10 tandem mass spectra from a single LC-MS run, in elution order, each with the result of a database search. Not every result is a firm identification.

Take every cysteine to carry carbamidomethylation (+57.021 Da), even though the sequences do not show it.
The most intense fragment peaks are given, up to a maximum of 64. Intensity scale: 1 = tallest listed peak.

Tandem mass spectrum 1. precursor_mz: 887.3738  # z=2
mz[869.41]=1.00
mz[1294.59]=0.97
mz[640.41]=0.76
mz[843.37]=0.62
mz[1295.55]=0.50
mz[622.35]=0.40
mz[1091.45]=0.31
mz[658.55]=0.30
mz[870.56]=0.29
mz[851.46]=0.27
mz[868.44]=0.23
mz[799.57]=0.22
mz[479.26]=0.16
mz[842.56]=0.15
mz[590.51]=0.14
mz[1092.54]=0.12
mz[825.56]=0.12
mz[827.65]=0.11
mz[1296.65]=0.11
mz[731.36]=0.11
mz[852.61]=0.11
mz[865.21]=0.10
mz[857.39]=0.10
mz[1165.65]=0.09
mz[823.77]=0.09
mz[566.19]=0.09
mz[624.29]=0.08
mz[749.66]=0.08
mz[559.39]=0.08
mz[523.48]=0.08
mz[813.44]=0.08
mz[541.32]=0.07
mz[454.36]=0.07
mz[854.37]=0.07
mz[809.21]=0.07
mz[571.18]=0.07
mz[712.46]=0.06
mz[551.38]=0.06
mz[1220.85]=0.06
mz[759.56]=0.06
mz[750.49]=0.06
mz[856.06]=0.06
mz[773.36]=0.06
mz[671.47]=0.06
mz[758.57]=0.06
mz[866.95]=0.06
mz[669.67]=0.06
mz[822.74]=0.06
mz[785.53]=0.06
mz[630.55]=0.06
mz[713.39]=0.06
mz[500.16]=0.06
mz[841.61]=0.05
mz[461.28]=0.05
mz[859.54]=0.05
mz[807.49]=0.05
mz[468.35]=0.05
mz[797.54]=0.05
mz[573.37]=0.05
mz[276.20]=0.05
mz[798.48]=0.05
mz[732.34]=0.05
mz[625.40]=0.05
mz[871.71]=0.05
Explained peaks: none made
Ranking: no confident match

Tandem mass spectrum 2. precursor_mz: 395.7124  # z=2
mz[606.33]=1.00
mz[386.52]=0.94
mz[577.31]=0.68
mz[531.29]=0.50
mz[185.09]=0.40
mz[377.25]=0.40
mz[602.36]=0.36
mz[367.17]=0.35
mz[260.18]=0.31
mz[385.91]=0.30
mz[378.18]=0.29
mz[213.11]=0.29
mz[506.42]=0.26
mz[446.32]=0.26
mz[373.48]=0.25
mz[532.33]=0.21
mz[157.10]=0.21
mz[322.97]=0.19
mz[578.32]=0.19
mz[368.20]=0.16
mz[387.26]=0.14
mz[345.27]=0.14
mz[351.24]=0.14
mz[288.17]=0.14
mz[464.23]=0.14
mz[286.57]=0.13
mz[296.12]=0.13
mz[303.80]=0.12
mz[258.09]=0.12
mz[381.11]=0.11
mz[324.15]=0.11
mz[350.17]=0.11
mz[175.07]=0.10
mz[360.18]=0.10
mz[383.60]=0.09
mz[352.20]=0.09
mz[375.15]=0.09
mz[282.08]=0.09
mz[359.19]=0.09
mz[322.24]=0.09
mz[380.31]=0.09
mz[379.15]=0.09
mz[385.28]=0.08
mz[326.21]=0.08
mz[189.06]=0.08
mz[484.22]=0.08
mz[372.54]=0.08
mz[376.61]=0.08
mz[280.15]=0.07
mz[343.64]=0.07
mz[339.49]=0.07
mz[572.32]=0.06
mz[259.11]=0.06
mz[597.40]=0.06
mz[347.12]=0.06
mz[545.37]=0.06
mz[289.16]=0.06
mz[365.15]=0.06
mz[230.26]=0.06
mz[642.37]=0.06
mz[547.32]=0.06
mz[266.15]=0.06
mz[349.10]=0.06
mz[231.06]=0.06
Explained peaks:
ion	m/z
a2+	157.10
b2+	185.09
y2+	260.18
y5++	303.80
b3+	345.27
y3+	375.15
prec-H2O++	386.52
y4+	446.32
b5+	531.29
b5+ isotope	532.33
y5+	606.33
Ranking:
  ALCADIK (moderate)

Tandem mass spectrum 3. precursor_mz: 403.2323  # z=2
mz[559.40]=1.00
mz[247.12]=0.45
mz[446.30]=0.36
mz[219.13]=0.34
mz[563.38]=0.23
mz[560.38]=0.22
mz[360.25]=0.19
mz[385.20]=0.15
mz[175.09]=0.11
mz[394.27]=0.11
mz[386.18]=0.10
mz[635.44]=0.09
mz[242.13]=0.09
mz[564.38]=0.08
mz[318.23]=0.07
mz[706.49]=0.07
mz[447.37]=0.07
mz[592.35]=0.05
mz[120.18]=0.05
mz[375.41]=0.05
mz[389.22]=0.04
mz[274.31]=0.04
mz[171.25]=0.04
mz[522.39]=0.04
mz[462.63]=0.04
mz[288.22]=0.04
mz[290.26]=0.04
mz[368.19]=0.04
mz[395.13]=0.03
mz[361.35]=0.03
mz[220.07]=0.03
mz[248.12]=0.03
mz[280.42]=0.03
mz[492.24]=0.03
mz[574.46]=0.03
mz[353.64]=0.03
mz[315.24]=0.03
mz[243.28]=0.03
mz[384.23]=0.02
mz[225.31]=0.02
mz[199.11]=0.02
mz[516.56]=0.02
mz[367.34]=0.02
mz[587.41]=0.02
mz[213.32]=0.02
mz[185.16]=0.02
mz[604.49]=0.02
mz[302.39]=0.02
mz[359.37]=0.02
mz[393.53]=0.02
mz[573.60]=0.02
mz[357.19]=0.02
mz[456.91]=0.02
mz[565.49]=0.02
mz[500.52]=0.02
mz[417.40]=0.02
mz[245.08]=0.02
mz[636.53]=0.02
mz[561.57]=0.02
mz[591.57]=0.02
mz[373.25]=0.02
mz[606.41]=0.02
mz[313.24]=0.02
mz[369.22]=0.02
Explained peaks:
ion	m/z
Imm-F	120.18
y1+	175.09
a2+	219.13
b2+	247.12
y2+	290.26
b3+	360.25
b3+ isotope	361.35
y3+	389.22
prec-H2O++	394.27
y4+	446.30
y4+ isotope	447.37
y5+	559.40
y5+ isotope	560.38
y6+	706.49
Ranking:
  VFLGVDR (strong)
Precursor mass error: +0.8 ppm | Intensity explained: 61% | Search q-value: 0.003 | Taxon: Myxococcus xanthus | Order taken from the database: none

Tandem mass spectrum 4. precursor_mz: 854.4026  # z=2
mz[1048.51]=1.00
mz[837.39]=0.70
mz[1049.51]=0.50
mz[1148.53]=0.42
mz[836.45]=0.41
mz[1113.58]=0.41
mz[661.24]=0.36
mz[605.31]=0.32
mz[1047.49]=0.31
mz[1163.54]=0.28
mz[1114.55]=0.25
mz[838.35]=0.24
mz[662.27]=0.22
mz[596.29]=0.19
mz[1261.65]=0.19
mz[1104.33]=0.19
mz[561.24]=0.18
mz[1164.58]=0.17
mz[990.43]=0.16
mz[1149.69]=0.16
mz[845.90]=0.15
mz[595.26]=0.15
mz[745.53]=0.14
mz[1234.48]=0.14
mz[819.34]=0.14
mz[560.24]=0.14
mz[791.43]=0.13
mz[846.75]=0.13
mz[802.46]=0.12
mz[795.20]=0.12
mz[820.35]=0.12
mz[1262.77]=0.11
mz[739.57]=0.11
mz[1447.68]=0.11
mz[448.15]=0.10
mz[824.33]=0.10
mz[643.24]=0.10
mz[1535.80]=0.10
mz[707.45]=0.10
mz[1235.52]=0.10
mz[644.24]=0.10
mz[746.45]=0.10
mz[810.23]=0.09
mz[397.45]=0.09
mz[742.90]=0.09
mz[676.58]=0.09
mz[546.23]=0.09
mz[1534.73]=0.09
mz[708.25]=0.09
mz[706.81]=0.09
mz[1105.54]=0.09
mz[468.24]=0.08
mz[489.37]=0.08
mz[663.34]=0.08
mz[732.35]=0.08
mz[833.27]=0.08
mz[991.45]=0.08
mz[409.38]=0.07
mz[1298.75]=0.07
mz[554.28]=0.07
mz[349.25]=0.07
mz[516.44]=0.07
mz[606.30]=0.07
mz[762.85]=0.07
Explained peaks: none made
Ranking: no peptide assigned

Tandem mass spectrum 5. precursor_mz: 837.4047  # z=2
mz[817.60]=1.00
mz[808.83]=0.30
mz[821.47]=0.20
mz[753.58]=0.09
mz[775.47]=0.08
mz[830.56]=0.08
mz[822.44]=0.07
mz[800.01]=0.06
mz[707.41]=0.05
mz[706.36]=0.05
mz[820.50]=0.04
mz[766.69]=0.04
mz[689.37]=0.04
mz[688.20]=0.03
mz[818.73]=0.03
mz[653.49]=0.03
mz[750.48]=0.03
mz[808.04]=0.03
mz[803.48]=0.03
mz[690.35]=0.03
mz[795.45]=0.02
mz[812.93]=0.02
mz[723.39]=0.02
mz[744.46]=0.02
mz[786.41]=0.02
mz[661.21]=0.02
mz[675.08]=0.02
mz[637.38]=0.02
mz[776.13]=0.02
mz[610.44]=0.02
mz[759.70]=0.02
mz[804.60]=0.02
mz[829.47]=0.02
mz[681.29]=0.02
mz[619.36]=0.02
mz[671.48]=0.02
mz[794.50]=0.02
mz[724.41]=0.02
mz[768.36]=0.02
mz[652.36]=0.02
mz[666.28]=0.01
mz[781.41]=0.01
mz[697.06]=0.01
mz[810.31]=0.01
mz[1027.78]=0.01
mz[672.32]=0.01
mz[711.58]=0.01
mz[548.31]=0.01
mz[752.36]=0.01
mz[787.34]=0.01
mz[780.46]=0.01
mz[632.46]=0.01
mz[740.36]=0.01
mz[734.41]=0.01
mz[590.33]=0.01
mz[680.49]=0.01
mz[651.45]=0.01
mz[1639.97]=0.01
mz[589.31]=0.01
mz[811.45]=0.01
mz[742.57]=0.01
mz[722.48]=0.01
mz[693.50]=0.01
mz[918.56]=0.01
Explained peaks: none made
Ranking: unidentified

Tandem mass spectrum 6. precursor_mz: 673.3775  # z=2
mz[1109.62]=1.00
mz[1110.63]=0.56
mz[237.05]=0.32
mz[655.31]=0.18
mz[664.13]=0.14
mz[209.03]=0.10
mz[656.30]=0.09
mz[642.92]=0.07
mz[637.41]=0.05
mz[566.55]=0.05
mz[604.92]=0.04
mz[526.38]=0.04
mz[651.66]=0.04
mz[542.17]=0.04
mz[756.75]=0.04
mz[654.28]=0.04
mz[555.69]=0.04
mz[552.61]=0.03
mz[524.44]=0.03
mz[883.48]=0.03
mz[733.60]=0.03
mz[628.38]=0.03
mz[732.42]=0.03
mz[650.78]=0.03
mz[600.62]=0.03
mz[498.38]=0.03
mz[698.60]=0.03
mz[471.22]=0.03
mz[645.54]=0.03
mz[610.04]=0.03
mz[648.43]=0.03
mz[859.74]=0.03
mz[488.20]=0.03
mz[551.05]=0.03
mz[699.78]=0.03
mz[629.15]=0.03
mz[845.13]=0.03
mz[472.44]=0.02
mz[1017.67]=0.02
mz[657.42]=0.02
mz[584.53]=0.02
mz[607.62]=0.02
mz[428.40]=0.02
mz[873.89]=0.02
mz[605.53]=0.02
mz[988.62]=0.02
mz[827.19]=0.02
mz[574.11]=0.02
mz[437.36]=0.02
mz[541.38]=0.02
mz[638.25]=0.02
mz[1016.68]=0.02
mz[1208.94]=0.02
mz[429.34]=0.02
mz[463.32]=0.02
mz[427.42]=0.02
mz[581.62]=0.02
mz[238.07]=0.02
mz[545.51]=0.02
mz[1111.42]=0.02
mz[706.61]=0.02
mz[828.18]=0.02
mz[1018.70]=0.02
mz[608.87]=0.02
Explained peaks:
ion	m/z
a2+	209.03
b2+	237.05
y4-NH3+	471.22
y4+	488.20
y11++	604.92
b6+	648.43
prec-H2O++	664.13
y6+	698.60
y8+	883.48
y10+	1109.62
y10+ isotope	1110.63
Ranking:
  HVPEGQPLELVK (moderate)

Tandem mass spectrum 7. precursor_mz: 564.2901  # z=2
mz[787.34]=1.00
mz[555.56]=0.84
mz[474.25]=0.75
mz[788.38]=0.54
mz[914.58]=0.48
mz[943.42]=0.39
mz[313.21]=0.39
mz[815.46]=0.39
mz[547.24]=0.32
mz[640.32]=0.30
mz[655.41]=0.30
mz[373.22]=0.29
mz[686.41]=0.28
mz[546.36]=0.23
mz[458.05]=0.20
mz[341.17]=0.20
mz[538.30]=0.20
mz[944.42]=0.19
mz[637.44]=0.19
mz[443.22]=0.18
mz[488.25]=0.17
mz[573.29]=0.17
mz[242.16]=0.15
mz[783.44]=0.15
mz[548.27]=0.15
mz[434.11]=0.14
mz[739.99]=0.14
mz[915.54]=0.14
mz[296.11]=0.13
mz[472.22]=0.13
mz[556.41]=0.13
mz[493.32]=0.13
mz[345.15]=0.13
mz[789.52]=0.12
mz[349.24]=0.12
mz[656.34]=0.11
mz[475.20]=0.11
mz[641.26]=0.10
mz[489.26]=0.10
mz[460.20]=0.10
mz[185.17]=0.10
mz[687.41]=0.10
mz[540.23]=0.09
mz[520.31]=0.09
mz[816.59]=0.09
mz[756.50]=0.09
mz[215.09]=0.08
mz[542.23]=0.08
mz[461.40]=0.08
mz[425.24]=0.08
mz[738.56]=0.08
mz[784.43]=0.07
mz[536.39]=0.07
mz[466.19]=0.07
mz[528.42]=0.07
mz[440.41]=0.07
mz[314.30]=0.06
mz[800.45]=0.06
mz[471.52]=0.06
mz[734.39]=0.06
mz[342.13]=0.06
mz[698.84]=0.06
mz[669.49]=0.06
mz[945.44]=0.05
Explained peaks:
ion	m/z
b2+	185.17
b3+	242.16
a4+	313.21
b4+	341.17
y3-H2O+	345.15
y9++	472.22
b5+	488.25
prec-H2O++	555.56
y6+	640.32
y6+ isotope	641.26
y7+	787.34
y7+ isotope	788.38
y9+	943.42
y9+ isotope	944.42
Ranking:
  LAGVFGGYSEK (moderate)

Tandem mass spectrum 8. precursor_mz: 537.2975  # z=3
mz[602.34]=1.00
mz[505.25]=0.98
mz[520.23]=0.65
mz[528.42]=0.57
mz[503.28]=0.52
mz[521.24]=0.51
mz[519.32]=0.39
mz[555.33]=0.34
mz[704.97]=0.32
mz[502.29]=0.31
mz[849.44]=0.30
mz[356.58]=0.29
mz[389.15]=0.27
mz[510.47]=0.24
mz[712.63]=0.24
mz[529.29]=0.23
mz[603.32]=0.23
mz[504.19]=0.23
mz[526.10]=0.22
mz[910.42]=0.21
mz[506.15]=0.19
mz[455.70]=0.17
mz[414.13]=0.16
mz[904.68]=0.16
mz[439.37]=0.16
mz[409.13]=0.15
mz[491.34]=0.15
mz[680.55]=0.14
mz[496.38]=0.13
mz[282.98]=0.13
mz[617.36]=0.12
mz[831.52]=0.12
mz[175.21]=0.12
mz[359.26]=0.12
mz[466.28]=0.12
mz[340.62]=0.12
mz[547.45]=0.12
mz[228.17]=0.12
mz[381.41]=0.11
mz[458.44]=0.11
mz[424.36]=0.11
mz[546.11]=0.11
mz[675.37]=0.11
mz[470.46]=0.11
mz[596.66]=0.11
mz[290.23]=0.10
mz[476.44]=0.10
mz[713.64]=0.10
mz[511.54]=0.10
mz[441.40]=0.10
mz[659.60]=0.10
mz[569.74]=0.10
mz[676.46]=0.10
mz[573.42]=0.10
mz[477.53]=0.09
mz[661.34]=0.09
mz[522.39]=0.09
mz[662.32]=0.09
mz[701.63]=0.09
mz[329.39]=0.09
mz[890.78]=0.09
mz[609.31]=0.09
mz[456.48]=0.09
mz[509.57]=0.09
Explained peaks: none made
Ranking: unassigned

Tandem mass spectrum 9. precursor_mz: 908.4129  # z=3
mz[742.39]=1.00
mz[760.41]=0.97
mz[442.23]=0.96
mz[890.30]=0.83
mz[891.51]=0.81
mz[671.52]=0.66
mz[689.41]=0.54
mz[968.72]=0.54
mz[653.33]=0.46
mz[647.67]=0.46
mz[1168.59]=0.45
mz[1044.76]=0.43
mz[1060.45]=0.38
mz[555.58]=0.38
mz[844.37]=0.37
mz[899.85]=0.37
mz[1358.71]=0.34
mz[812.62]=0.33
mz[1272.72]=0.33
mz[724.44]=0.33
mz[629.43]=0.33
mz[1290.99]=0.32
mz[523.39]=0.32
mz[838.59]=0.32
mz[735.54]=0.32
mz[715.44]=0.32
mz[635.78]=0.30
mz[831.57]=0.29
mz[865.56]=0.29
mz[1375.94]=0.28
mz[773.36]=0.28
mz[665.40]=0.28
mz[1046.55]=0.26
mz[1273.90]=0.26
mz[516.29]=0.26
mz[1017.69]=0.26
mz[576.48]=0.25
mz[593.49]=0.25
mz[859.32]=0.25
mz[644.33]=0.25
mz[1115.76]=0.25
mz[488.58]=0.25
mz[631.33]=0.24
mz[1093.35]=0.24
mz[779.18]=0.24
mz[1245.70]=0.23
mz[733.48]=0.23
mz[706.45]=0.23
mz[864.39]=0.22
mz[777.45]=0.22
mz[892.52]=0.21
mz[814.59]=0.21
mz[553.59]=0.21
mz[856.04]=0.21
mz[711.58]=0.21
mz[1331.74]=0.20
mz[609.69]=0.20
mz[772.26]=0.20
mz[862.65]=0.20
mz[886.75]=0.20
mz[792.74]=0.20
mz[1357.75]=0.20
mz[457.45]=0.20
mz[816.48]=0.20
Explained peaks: none made
Ranking: unknown

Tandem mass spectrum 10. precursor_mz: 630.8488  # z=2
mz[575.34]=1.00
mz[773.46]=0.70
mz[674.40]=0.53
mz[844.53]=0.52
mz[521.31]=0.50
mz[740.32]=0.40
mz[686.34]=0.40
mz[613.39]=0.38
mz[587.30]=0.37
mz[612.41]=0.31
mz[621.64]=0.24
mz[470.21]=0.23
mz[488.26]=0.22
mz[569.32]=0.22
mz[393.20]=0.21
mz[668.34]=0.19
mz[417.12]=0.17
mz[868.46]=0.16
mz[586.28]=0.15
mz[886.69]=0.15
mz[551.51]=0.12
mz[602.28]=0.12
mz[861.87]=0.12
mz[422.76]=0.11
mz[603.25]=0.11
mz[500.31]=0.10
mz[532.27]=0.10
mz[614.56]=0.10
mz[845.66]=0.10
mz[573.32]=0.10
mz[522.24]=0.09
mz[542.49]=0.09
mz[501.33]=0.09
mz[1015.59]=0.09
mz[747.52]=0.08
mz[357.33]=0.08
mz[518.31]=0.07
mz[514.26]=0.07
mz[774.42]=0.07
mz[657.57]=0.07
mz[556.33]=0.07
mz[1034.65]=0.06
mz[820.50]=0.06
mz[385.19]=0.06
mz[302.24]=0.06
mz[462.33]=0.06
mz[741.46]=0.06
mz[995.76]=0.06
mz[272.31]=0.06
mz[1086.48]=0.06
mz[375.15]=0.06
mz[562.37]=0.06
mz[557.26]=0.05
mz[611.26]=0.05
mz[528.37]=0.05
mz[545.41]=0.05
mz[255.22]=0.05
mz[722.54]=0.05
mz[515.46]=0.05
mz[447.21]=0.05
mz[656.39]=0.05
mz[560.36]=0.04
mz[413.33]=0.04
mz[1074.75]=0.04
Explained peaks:
ion	m/z
b4+	375.15
b5-H2O+	470.21
b5+	488.26
b6-H2O+	569.32
y5+	575.34
b6+	587.30
y6-H2O+	656.39
b7-H2O+	668.34
y6+	674.40
b7+	686.34
y7+	773.46
y7+ isotope	774.42
y8+	886.69
y9+	1015.59
b11+	1086.48
Ranking:
  SASEIVVPVFGR (very strong)
Precursor mass error: -3.4 ppm | Intensity explained: 42% | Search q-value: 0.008 | Taxon: Myxococcus xanthus | Order taken from the database: S1-S3, P8-G11

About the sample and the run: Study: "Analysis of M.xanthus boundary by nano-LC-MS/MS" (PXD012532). Sample source (organism): Myxococcus xanthus DK 1622. Proteolysis was carried out with trypsin. Fragmentation: CID; instrument: LTQ Orbitrap Velos. Fragment tolerance: 0.5 m/z.